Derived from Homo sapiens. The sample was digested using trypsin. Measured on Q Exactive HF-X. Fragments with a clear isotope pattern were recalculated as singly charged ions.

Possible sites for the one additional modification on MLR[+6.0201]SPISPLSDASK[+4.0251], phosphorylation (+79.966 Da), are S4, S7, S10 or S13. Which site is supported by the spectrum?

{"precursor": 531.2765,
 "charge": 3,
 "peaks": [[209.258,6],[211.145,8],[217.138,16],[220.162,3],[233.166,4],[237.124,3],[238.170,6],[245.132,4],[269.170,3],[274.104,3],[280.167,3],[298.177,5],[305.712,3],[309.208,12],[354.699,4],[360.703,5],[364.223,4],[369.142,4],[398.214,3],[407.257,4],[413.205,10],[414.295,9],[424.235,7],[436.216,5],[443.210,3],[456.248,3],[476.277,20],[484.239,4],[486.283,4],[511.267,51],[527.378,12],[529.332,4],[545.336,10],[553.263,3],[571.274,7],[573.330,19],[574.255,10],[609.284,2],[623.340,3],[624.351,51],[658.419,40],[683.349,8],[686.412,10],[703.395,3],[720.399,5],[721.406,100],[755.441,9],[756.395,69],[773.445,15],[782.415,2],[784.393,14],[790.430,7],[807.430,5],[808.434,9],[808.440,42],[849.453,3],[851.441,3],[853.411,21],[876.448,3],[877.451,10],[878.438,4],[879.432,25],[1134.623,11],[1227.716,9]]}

Ion evidence (b4 at 574.255, b6 at 784.393 and y8 at 808.434) fits S4, not S7. Checked against y5 at 511.267, y6 at 624.351 and y7 at 721.406: S4 fits, no fit for S10. The ions y5 at 511.267, y6 at 624.351 and y7 at 721.406 fit S4 and not S13. The site turns out to be S4: MLR[+6.0201]S[+79.9663]PISPLSDASK[+4.0251].

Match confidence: 99%
Annotated peaks:
int PI	211.15
a2	217.14
y2-H2O	220.16
y2	238.17
b2	245.13
int SDA	274.10
int PIS-H2O	280.17
int PIS	298.18
y3	309.21
b3	407.26
int PLSD	413.21
y4	424.24
b7++	436.22
int LR[+6.0201]S[+79.9663]	443.21
b4-H3PO4	476.28
int PLSDA	484.24
y5	511.27
int PLSDAS	571.27
b5-H3PO4	573.33
b4	574.26
y6	624.35
b6-H3PO4	686.41
y7-H2O	703.40
y7	721.41
a6	756.40
b7-H3PO4	773.45
b6	784.39
y8-H2O	790.43
y8	808.43
b7-H2O	853.41